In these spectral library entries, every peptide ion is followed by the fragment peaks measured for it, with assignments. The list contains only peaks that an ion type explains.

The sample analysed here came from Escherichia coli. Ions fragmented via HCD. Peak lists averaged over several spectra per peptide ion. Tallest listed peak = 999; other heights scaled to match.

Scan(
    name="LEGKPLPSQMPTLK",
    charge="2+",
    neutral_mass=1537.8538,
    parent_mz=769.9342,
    ions=[(129.102, 999, "y1-H2O"), (130.086, 103, "y1-NH3"), (147.113, 134, "y1"), (215.139, 139, "a2"), (243.135, 121, "b2"), (260.197, 47, "y2"), (295.140, 79, "int PSQ-H2O"), (297.155, 73, "int EGK-H2O"), (300.155, 62, "b3"), (313.149, 114, "int PSQ"), (315.166, 40, "int EGK"), (440.284, 43, "y4-H2O"), (458.297, 198, "y4"), (901.479, 210, "y8"), (1111.617, 231, "y10")]
)
Confidence: confident, 99%

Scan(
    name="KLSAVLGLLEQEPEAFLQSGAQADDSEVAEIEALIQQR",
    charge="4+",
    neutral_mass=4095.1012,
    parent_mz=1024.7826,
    ions=[(298.141, 165, "int PEA"), (303.178, 273, "y2"), (414.210, 68, "y3-NH3"), (431.238, 736, "y3"), (499.326, 151, "b5"), (544.323, 839, "y4"), (612.411, 170, "b6"), (641.376, 69, "b12^2+"), (657.408, 514, "y5"), (686.354, 99, "int PEAFLQ"), (728.444, 683, "y6"), (782.518, 263, "b8"), (789.945, 90, "b15^2+"), (840.461, 122, "y7-NH3"), (857.487, 999, "y7"), (863.479, 107, "b16^2+"), (895.603, 235, "b9"), (970.573, 484, "y8"), (1027.566, 69, "b19^2+"), (1099.615, 433, "y9"), (1152.699, 172, "b11"), (1153.687, 123, "b11 13C"), (1170.653, 599, "y10"), (1269.719, 205, "y11"), (1281.747, 575, "b12"), (1398.764, 72, "y12"), (1405.702, 69, "b27-NH3^2+"), (1414.215, 73, "b27^2+"), (1485.794, 78, "y13"), (1507.841, 77, "b14"), (1578.876, 138, "b15"), (1600.824, 66, "y14"), (1715.849, 87, "y15"), (1786.887, 69, "y16"), (1839.037, 125, "b17"), (1967.098, 65, "b18")]
)
Confidence: confident, 99%

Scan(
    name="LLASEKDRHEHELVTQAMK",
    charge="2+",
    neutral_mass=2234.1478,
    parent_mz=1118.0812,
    ions=[(199.181, 716, "a2"), (227.175, 521, "b2"), (278.153, 414, "y2"), (301.151, 480, "int TQA"), (349.191, 470, "y3"), (459.240, 166, "y4-H2O"), (460.223, 167, "y4-NH3"), (477.250, 219, "y4"), (578.297, 891, "y5"), (677.366, 226, "y6"), (723.362, 999, "b12^2+"), (757.408, 337, "b7"), (779.903, 872, "b13^2+"), (790.450, 172, "y7"), (829.438, 682, "b14^2+"), (870.956, 343, "b15-H2O^2+"), (871.461, 439, "b15-H2O^2+ 13C"), (913.510, 197, "b8"), (934.984, 162, "b16-H2O^2+"), (935.487, 263, "b16-H2O^2+ 13C"), (943.991, 478, "b16^2+"), (979.510, 589, "b17^2+"), (1045.031, 214, "b18^2+"), (1050.570, 147, "b9"), (1056.551, 176, "y9"), (1109.077, 314, "p-H2O^2+"), (1109.575, 500, "p-NH3^2+"), (1179.611, 417, "b10"), (1316.668, 165, "b11"), (1445.713, 214, "b12"), (1478.755, 163, "y12"), (1629.872, 168, "a14"), (1657.870, 210, "b14")]
)
Confidence: confident, 99%